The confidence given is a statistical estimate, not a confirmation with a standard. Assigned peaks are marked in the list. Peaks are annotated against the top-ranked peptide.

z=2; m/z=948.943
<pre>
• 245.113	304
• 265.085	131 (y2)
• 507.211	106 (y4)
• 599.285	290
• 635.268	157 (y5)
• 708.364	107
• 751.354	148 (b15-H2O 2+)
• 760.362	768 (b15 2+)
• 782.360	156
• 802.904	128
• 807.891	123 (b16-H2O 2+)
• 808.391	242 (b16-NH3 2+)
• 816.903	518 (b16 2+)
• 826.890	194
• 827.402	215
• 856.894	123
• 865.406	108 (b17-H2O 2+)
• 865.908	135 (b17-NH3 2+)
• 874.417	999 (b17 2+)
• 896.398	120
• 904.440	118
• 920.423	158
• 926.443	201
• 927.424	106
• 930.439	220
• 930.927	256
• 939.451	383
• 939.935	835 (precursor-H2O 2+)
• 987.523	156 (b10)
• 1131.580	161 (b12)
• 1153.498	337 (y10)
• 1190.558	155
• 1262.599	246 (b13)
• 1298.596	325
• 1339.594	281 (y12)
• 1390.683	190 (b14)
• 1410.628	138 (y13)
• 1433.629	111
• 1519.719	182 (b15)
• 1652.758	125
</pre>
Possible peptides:
  LANSTASVSRGSMQELDM | 0.99
Mods: none | Chemical formula: C75H129N23O30S2 | Matched intensity: 61% | Bond coverage: 10 of 17 | Precursor neutral mass: 1895.871 Da

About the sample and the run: Fragmented using HCD. No biological sample was used; the peptides were synthesised.